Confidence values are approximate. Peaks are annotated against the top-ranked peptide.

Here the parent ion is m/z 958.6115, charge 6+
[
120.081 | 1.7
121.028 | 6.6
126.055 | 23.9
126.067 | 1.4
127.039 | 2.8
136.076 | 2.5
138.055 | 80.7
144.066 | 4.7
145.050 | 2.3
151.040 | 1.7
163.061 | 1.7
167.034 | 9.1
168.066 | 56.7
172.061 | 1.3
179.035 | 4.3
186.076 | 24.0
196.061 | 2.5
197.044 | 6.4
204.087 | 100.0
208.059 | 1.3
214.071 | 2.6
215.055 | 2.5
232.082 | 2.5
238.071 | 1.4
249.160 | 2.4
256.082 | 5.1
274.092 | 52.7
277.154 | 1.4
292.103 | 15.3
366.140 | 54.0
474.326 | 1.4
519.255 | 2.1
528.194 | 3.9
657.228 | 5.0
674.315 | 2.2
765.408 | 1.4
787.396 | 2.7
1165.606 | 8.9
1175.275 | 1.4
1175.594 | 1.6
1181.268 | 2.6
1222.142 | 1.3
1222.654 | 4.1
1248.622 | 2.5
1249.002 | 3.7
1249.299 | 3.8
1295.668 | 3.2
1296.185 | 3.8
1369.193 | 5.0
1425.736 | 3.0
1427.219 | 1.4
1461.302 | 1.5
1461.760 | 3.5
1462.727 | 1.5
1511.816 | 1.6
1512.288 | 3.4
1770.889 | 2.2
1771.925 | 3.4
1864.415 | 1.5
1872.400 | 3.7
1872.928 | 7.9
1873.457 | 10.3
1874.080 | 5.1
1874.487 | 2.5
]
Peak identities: 474.326 (y4), 1425.736 (y12), 1165.606 (y20++), 1222.142 (y21++ +L), 1295.668 (y22++ +F), 1369.193 (y23++ +F), 1461.302 (y25++ +AI), 1511.816 (y26++ +T), 277.154 (b2 +YL), 519.255 (b5 +GNA), 674.315 (b7-NH3), 787.396 (b8-NH3), 249.160 (a2), 138.055 (ox HexNAc fragment), 144.066 (ox HexNAc fragment), 168.066 (ox HexNAc-2H2O), 186.076 (ox HexNAc-H2O), 204.087 (ox HexNAc), 274.092 (ox NeuAc-H2O), 292.103 (ox NeuAc), 366.140 (ox HexHexNAc), 528.194 (ox Hex2HexNAc), 657.228 (ox HexHexNAcNeuAc), 1248.622 (Y1+++), 1770.889 (Y0++), 120.081 (immonium F), 136.076 (immonium Y), 1222.654 (y21++ isotope)
Top hit: YLGN[Glycan:HexNAc4Hex5NeuAc2]ATAIFFLPDEGKLQHLENELTHDIITK via the M+1 peak [strong]
Modifications: an N-glycan of composition HexNAc4Hex5NeuAc2 on N4
Intensity explained: 76%
Backbone bonds with an ion: 9 of 30
Source protein: Alpha-1-antitrypsin (SERPINA1, P01009)
Precursor neutral mass: 5745.625 Da (M+1 peak)

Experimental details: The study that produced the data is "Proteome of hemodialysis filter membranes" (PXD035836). The sample originates from Homo sapiens. The sample: material: hemodialysis membrane eluate; clinical group: end stage renal disease; treatment: hemodialysis; extract: chaotropic buffer elution; time: day 5; method: Orbitrap Exploris 480 with FAIMS. The protease here was trypsin. Fragmentation | HCD.